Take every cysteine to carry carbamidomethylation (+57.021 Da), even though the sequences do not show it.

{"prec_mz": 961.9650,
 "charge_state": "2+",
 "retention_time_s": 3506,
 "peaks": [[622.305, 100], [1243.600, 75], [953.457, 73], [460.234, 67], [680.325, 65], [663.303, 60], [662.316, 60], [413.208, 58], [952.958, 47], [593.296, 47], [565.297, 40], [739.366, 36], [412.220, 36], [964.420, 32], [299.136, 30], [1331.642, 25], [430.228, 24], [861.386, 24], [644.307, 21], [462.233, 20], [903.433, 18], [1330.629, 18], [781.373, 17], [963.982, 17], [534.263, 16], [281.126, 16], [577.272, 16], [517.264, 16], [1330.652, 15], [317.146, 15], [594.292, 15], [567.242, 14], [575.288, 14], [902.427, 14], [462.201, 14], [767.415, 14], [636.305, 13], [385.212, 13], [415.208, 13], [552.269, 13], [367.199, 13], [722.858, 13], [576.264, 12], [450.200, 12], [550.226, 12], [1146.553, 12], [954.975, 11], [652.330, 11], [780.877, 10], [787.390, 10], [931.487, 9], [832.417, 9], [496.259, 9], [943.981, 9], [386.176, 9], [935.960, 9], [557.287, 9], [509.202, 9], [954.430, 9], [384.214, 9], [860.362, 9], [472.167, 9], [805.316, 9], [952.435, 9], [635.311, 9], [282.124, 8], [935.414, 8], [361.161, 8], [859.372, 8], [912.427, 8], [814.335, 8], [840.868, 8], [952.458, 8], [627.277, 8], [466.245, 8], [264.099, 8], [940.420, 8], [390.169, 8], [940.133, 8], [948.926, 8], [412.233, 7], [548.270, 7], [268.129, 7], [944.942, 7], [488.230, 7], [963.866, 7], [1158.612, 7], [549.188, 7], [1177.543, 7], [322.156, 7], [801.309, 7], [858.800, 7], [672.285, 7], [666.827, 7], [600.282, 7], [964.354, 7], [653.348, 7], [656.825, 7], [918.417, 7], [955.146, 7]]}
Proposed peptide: QTSIYSPPFYSSPTGYK
Confidence in the match: 99%
Theoretical neutral mass: 1921.9098 Da | Backbone bonds with an ion: 10 of 16 | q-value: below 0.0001
What each peak is:
m/z 367.199: y3 +GYK
m/z 565.297: y5 +PT
m/z 652.330: y6 +S
m/z 739.366: y7 +S
m/z 902.427: y8 +Y
m/z 1146.553: y10 +PF
m/z 1243.600: y11 +P
m/z 622.305: y11^2
m/z 1330.629: y12 +S
m/z 317.146: b3 +QTS
m/z 430.228: b4 +I
m/z 593.296: b5 +Y
m/z 680.325: b6 +S
m/z 548.270: y5-NH3
m/z 635.311: y6-NH3
m/z 656.825: y12-H2O^2
m/z 299.136: b3-H2O
m/z 412.220: b4-H2O
m/z 413.208: b4-NH3
m/z 575.288: b5-H2O
m/z 576.264: b5-NH3
m/z 662.316: b6-H2O
m/z 663.303: b6-NH3
m/z 952.958: precursor-H2O^2
m/z 953.457: precursor-NH3^2
m/z 1331.642: y12 13C

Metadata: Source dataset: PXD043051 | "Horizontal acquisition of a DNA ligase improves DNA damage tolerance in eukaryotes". The sample was taken from Adineta vaga. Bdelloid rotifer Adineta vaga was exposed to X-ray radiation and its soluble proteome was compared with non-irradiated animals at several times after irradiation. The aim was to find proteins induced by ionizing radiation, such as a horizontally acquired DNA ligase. Recorded for this sample: material: whole animal soluble protein extract. Proteolysis was carried out with trypsin. These spectra were measured on timsTOF Pro.